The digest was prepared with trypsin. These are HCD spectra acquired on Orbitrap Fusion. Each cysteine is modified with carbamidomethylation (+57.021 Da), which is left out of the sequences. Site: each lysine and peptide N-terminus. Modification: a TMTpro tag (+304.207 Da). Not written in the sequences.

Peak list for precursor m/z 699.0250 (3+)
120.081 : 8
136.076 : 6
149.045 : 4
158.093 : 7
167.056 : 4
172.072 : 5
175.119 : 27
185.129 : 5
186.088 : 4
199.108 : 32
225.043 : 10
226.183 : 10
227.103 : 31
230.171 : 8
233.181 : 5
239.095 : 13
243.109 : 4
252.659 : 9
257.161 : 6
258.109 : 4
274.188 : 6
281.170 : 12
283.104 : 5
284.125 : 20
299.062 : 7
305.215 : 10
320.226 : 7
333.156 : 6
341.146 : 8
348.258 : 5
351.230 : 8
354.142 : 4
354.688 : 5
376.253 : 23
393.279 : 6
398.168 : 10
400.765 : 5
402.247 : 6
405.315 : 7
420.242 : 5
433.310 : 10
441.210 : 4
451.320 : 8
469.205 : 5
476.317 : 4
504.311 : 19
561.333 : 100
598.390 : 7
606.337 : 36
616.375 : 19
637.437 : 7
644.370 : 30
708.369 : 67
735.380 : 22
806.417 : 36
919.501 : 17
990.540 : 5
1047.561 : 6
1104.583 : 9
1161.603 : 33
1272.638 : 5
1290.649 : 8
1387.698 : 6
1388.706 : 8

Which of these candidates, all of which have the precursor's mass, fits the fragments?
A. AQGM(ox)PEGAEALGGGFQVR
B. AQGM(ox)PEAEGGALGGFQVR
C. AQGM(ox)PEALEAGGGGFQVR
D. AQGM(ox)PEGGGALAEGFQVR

Option: D; peptide: AQGM(ox)PEGGGALAEGFQVR.

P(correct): 0.99
Annotated peaks: y1 175.119; y2 274.188; y3 402.247; y5 606.337; y6 735.380; y7 806.417; y8 919.501; y9 990.540; y10 1047.561; y11 1104.583; y12 1161.603; y13 1290.649; y14 1387.698; b1 376.253; b2 504.311; b3 561.333; b4 708.369; y1-17 158.093; y2-17 257.161; b4-64 644.370; a1 348.258; a2 476.317; internal GGG 172.072; internal AL 185.129; internal QG 186.088; internal PE-28 199.108; internal PE 227.103; internal GGGA 243.109; internal AEG 258.109; internal PEG 284.125; internal GFQ 333.156; internal PEGG 341.146; internal PEGGG 398.168; internal PEGGGA 469.205; immonium F 120.081; whole tag 305.215; y14 iso1 1388.706